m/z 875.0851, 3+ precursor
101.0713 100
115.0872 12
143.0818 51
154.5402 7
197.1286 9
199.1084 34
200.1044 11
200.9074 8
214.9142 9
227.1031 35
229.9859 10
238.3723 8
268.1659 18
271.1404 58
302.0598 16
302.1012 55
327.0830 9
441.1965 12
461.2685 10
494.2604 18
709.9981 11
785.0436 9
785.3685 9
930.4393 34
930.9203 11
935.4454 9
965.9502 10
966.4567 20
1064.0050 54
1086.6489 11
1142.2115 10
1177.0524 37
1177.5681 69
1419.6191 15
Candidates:
1. AAQPEPVAPVEN[Deamidated]AGEKEGEEETAAAK (prob. 0.50)
2. other (prob. 0.50)
Identified fragments: 101.0713 -> immonium Q | 115.0872 -> a2 | 143.0818 -> b2 | 268.1659 -> internal PVA | 271.1404 -> b3 | 441.1965 -> internal PVEN[Deamidated] | 461.2685 -> y5 | 494.2604 -> internal PEPVA | 785.0436 -> y23+++ | 930.4393 -> y18++ | 965.9502 -> y19++ | 966.4567 -> y19++ isotope | 1064.0050 -> y21++ | 1177.0524 -> y23++

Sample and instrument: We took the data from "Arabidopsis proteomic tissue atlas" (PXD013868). Species: Arabidopsis thaliana. Digestion protease: trypsin. For these measurements the instrument was Q Exactive HF and fragmentation was done by HCD.